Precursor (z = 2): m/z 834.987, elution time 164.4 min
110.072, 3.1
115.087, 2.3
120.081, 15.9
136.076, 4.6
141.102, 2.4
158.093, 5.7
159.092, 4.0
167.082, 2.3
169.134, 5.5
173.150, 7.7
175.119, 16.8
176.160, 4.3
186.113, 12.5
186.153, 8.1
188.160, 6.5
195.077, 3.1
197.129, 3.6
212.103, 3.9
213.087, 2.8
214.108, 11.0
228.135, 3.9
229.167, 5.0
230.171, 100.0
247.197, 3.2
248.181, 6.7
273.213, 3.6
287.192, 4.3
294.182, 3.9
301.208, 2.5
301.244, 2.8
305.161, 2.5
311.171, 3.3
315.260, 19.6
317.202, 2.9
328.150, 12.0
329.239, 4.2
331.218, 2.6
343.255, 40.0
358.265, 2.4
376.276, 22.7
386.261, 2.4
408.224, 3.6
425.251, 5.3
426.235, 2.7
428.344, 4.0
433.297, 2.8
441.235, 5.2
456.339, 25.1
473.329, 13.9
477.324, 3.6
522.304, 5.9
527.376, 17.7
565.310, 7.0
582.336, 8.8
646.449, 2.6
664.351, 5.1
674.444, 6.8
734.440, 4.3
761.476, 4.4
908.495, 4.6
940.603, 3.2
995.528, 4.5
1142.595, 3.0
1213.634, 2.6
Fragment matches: 175.12 = y1 | 582.34 = y5 | 908.50 = y8 | 995.53 = y9 | 1142.60 = y10 | 1213.63 = y11 | 343.26 = b1 | 456.34 = b2 | 527.38 = b3 | 674.44 = b4 | 761.48 = b5 | 158.09 = y1-NH3 | 565.31 = y5-NH3 | 315.26 = a1 | 428.34 = a2 | 646.45 = a4 | 294.18 = PPV internal | 311.17 = PVN internal | 408.22 = PPVN internal | 120.08 = imm F | 230.17 = tag ion
Sequence: [TMT6plex]-LLAFSPTQPPVNR (99%)
Modified residues: a TMT 6/10/11-plex tag on the N-terminus | Elemental formula: C74[13C]4H126N19[15N]O20 | Theoretical neutral mass: 1667.9562 Da | Share of listed intensity explained: 57% | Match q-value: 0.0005 | Precursor neutral mass: 1667.959 Da | Order not fixed by the main ion series: P6-Q8, P9-N12

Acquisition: Sample from Emiliania huxleyi. Digest: trypsin. Fragment spectra were generated by HCD and measured on Q Exactive HF.